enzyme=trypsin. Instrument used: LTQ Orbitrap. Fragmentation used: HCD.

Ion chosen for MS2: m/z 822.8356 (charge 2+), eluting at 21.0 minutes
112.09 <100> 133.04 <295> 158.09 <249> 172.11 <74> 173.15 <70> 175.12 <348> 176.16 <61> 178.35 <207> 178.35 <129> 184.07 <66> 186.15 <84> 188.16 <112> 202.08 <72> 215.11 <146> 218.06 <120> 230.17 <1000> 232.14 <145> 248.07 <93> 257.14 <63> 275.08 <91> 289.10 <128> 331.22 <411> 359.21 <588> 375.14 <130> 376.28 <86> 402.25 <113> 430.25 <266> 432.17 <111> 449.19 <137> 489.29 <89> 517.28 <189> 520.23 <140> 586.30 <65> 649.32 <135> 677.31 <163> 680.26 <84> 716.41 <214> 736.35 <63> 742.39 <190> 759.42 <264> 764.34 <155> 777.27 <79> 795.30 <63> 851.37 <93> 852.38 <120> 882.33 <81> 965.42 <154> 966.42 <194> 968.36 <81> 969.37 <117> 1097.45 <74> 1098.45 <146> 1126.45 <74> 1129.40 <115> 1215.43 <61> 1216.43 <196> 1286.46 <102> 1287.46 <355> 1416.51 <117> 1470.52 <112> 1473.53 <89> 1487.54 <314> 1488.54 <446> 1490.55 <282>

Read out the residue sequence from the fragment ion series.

At charge 2+, a precursor m/z of 822.8356 gives a neutral mass of 1643.657 Da.

Start at 19.018 (water plus a proton) and follow the y series from the C-terminus:
y1 175.12: +156.10 = R
y2 232.14: +57.02 = G
y4 449.19: +217.05 = a mass that would fit C(+57.02) + G
y5 520.23: +71.04 = A
y6 680.26: +160.03 = C(+57.02)
y 968.36: +288.10 = a mass that would fit C(+57.02) + Q
y 1215.43: +247.07 = a mass that would fit C(+57.02) + S
y 1286.46: +71.03 = A
From the last y ion to the whole peptide (MH+): 358.20 = E with the terminal +229.16

b series (read from the N-terminus; start 1.007, a proton):
b1 359.21: +358.20 = E with the terminal +229.16
b2 430.25: +71.04 = A
b3 517.28: +87.03 = S
b4 677.31: +160.03 = C(+57.02)
b5 764.34: +87.03 = S
b6 851.37: +87.03 = S
b7 965.42: +114.05 = N

These singly charged ions give only part of the sequence: (+229.16)-EASC(+57.02)SSNC(+57.02)A(217.05 Da)GR.

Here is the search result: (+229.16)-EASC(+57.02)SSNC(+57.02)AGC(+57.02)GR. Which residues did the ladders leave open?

Gap 217.05 -> GC(+57.02) (217.052)
Its calculated mass is 1643.665 Da, and the precursor gives 1643.657.

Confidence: high, 99%
Fragment matches:
| m/z | ion |
|---|---|
| 112.09 | imm R-NH3 |
| 133.04 | imm C(cam) |
| 158.09 | y1-NH3 |
| 175.12 | y1 |
| 215.11 | y2-NH3 |
| 230.17 | cleaved tag |
| 232.14 | y2 |
| 275.08 | int(GC(+57.02)G) |
| 289.10 | int(C(+57.02)AG) |
| 331.22 | a1 |
| 359.21 | b1 |
| 375.14 | y3-NH3 |
| 402.25 | a2 |
| 430.25 | b2 |
| 432.17 | y4-NH3 |
| 449.19 | y4 |
| 489.29 | a3 |
| 517.28 | b3 |
| 520.23 | y5 |
| 649.32 | a4 |
| 677.31 | b4 |
| 680.26 | y6 |
| 736.35 | a5 |
| 764.34 | b5 |
| 777.27 | y7-NH3 |
| 851.37 | b6 |
| 965.42 | b7 |
| 968.36 | y9 |
| 1215.43 | y11 |
| 1286.46 | y12 |